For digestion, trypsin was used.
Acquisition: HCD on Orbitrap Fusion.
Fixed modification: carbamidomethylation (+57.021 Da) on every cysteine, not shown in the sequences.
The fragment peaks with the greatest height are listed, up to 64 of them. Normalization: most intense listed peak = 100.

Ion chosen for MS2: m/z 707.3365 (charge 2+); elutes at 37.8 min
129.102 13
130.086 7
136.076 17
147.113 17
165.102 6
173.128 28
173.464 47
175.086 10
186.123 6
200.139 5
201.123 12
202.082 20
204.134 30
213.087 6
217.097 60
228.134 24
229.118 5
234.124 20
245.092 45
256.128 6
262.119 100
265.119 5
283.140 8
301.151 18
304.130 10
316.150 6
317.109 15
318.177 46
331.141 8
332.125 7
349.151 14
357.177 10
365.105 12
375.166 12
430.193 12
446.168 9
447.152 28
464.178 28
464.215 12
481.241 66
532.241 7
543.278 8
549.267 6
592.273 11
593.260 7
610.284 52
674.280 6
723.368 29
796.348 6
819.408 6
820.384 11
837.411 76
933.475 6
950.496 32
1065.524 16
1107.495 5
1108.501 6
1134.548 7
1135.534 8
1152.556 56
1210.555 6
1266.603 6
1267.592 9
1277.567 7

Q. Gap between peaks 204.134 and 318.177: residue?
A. The gap comes to 114.043. The residue that fits is asparagine (N), residue mass 114.043.

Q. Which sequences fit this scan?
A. {"FNSDINLEYNGK": "99%"}

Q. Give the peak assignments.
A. 147.11 y1 | 204.13 y2 | 318.18 y3 | 481.24 y4 | 610.28 y5 | 723.37 y6 | 837.41 y7 | 950.50 y8 | 1065.52 y9 | 1152.56 y10 | 1266.60 y11 | 262.12 b2 | 349.15 b3 | 464.18 b4 | 129.10 y1-H2O | 130.09 y1-NH3 | 186.12 y2-H2O | 301.15 y3-NH3 | 464.22 y4-NH3 | 592.27 y5-H2O | 593.26 y5-NH3 | 819.41 y7-H2O | 820.38 y7-NH3 | 933.48 y8-NH3 | 1134.55 y10-H2O | 1135.53 y10-NH3 | 245.09 b2-NH3 | 331.14 b3-H2O | 332.13 b3-NH3 | 446.17 b4-H2O | 447.15 b4-NH3 | 674.28 b6-NH3 | 234.12 a2 | 200.14 internal IN-CO | 201.12 internal DI-CO | 202.08 internal NS | 228.13 internal IN | 229.12 internal DI | 316.15 internal SDI | 317.11 internal NSD | 357.18 internal NLE | 430.19 internal NSDI | 136.08 imm Y

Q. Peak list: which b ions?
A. b2, b3 and b4.

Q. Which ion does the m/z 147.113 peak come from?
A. The m/z 147.113 peak is y1, meaning the last residue (K), charge 1+.